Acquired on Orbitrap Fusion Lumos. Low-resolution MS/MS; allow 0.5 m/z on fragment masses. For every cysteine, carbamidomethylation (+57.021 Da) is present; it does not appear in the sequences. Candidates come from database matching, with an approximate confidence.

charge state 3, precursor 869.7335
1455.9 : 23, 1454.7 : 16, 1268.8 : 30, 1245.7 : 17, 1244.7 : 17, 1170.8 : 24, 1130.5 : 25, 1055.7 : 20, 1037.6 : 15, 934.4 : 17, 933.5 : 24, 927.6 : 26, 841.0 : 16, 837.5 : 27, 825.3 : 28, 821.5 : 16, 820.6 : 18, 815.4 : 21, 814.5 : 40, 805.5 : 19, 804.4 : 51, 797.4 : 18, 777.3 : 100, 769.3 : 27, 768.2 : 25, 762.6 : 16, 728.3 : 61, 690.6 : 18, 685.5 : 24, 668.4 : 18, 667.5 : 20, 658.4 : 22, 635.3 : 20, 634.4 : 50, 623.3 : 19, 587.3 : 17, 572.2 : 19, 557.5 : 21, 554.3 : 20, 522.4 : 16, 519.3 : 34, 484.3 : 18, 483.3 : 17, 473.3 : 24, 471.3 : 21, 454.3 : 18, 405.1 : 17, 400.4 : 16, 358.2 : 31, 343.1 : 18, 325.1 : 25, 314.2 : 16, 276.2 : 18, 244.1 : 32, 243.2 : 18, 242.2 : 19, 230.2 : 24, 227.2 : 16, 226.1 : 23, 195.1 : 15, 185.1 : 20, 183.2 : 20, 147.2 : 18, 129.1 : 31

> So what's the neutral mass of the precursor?
2606.179 Da = 3 × (m/z − 1.00728).

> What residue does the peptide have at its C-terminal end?
Residue: lysine (K).

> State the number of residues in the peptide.
Residues: 23.

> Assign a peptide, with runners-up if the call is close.
TQDGVALEIQPLNS(+79.97)QEGIDNEEK 99%

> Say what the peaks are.
* 129.1 = y1-18
* 147.2 = y1
* 230.2 = b2
* 276.2 = y2
* 473.3 = a5
* 483.3 = b5-18
* 484.3 = b5-17
* 519.3 = y4
* 554.3 = b6-18
* 572.2 = b6
* 634.4 = y5
* 635.3 = y5 13C
* 667.5 = b7-18
* 685.5 = b7
* 690.6 = b13^2+
* 728.3 = y12^2+
* 777.3 = y13^2+
* 797.4 = b8-17
* 804.4 = y7
* 805.5 = y7 13C
* 814.5 = b8
* 815.4 = b8 13C
* 837.5 = p-98^3+
* 841.0 = y14^2+
* 927.6 = b9
* 933.5 = y8
* 934.4 = y8 13C
* 1037.6 = b10-18
* 1055.7 = b10
* 1130.5 = y10-98
* 1244.7 = y22-18^2+ or y11-98
* 1454.7 = y13-98

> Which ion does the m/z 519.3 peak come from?
You are looking at y4 at m/z 519.3, which corresponds to the last 4 residues (NEEK), charge 1+.